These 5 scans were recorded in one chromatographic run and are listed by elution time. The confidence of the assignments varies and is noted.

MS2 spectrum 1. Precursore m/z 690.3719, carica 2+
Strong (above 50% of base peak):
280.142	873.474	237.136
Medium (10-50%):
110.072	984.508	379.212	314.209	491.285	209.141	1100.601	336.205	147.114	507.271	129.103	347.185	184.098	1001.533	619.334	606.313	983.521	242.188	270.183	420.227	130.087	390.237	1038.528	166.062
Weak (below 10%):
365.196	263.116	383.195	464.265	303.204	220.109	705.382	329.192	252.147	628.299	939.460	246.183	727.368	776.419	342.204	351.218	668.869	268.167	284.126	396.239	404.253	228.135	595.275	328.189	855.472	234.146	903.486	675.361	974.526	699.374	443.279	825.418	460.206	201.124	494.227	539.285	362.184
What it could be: {"(+43.01)-VHVQPAVDTSGVK": "99%"}
Modifications: carbamylation on the N-terminus | Bond coverage: 12 of 12 | Residues the ladder does not order: none
Fragment assignments: 110.072: imm(H); 129.103: y1-H2O; 130.087: y1-NH3; 147.114: y1; 209.141: int(HV-CO); 228.135: int(VQ); 237.136: int(HV); 246.183: y2; 252.147: a2; 268.167: int(PAV); 280.142: b2; 303.204: y3; 351.218: a3; 365.196: int(HVQ); 379.212: b3; 383.195: int(PAVD); 390.237: y4; 491.285: y5; 507.271: b4; 606.313: y6; 619.334: y12++; 675.361: b6; 705.382: y7; 776.419: y8; 873.474: y9; 983.521: y10-H2O; 984.508: y10-NH3; 1001.533: y10; 1100.601: y11

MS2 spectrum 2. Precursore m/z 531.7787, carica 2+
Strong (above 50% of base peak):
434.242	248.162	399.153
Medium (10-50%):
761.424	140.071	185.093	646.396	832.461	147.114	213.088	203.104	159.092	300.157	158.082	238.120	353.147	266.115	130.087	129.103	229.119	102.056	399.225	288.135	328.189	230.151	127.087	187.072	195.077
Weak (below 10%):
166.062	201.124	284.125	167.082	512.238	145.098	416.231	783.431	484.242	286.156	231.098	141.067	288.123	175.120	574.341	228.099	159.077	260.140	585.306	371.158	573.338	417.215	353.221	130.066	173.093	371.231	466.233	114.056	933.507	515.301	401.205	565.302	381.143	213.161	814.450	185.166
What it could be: {"ETADLVWTK": "99%"}
Modifications: none | Bond coverage: 7 of 8 | Residues the ladder does not order: L5-V6
Fragment assignments: 102.056: a1; 129.103: y1-H2O; 130.087: y1-NH3; 145.098: int(TA-CO); 147.114: y1; 159.077: int(AD-CO); 159.092: imm(W); 173.093: int(TA); 185.166: int(LV-CO); 187.072: int(AD); 201.124: int(DL-CO); 203.104: a2; 213.088: b2-H2O; 213.161: int(LV); 229.119: int(DL); 230.151: y2-H2O; 231.098: b2; 248.162: y2; 260.140: int(WT-CO); 284.125: b3-H2O; 286.156: int(VW); 288.123: int(TAD); 288.135: int(WT); 300.157: int(ADL); 328.189: int(DLV); 399.153: b4-H2O; 399.225: int(ADLV); 401.205: int(TADL); 416.231: y3-H2O; 417.215: y3-NH3; 434.242: y3; 512.238: b5-H2O; 515.301: y4-H2O; 646.396: y5; 761.424: y6; 814.450: y7-H2O; 832.461: y7; 933.507: y8

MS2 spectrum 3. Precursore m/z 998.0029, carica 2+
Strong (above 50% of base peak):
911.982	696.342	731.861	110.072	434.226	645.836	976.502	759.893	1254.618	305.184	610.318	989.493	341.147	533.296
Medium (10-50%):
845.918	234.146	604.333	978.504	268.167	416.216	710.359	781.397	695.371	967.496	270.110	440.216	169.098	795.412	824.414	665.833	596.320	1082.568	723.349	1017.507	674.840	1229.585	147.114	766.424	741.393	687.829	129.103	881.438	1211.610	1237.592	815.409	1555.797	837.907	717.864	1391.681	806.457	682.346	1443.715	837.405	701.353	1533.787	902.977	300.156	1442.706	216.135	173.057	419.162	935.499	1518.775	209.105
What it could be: {"(+43.01)-EPAVIGRPDFEHAVEASK": "99%"}
Modifications: carbamylation on the N-terminus | Bond coverage: 15 of 17 | Residues the ladder does not order: P8-D9, F10-E11
Fragment assignments: 110.072: imm(H); 129.103: y1-H2O; 147.114: y1; 169.098: int(PA); 173.057: b1; 209.105: int(HA); 216.135: y2-H2O; 234.146: y2; 268.167: int(PAV); 270.110: b2; 300.156: int(AVE); 305.184: y3; 341.147: b3; 416.216: y4-H2O; 434.226: y4; 440.216: b4; 533.296: y5; 604.333: y6; 610.318: b6; 687.829: b12-NH3++; 696.342: b12++; 723.349: b13-NH3++; 731.861: b13++; 741.393: y7; 766.424: b7; 781.397: b14++; 837.405: b15-NH3++; 837.907: b15-NH3++ 13C; 845.918: b15++; 881.438: b16++; 902.977: y17-H2O++; 911.982: y17++; 978.504: b9; 989.493: parent-NH3++; 1017.507: y9; 1229.585: y11; 1237.592: b11-NH3; 1254.618: b11; 1391.681: b12; 1442.706: y13; 1443.715: y13 13C; 1555.797: y14

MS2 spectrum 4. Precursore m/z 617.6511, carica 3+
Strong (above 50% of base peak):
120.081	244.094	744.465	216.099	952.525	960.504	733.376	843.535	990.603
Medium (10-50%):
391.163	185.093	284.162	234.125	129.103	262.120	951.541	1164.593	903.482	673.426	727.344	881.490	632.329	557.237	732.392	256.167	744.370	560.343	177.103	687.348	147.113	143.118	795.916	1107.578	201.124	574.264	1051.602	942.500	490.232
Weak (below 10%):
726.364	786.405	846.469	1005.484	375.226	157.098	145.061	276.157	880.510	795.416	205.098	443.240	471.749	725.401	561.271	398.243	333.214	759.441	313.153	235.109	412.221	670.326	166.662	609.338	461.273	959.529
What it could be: {"NFGPTGIGFGGLTQ(+0.98)QVEK": "60%", "NFGPTGIGFGGLTQQ(+0.98)VEK": "40%"}
The doubt is over which residue is modified.
Fragment assignments under the best match: 120.081: imm(F); 129.103: y1-H2O; 147.113: y1; 234.125: a2; 262.120: b2; 276.157: y2; 313.153: int(GPTG); 375.226: y3; 443.240: y8-H2O++; 471.749: y9-H2O++; 557.237: b6-NH3; 574.264: b6; 632.329: y5; 670.326: b7-NH3; 687.348: b7; 726.364: b8-H2O; 727.344: b8-NH3; 733.376: y6; 744.370: b8; 786.405: y16-H2O++; 795.416: y16++; 795.916: y16++ 13C; 846.469: y7; 903.482: y8; 942.500: y9-H2O; 960.504: y9; 1005.484: b11; 1107.578: y10; 1164.593: y11

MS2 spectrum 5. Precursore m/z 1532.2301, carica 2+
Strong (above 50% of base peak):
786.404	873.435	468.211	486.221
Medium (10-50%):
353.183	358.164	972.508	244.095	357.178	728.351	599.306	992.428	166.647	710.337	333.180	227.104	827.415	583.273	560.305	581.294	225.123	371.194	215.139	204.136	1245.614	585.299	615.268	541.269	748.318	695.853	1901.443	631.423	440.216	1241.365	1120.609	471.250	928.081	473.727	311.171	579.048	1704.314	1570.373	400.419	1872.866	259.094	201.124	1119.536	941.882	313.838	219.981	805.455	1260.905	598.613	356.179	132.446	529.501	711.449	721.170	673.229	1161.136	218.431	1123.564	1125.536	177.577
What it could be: {"ELQDIEVPESYSGELEC(+57.02)IVSPENIEGK": "90%"}
Modifications: carbamidomethylation on C17 | Bond coverage: 12 of 26 | Residues the ladder does not order: E1-Q3, P8-E16, C17-I18, P21-E22, N23-I24, G26-K27
Fragment assignments: 204.136: y2; 215.139: a2; 225.123: b2-H2O; 227.104: int(PE); 244.095: int(QD); 333.180: y3; 353.183: b3-H2O; 357.178: int(LQD); 358.164: int(DIE); 371.194: b3; 468.211: b4-H2O; 486.221: b4; 560.305: y5; 581.294: b5-H2O; 583.273: int(PENIE); 599.306: b5; 710.337: b6-H2O; 728.351: b6; 786.404: y7; 827.415: b7; 873.435: y8; 972.508: y9; 1245.614: y11

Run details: Sampled organism(s): Homo sapiens. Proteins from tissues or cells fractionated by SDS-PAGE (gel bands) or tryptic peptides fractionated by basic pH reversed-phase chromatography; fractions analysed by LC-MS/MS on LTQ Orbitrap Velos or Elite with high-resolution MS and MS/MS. Recorded for this sample: clinical group: histologically normal; time: adult; material: heart; extract: basic reversed-phase peptide fractionation; method: basic reversed-phase fractionation, LTQ Orbitrap Velos; fraction: 19. Proteins were proteolysed with trypsin. How were the ions fragmented? By HCD.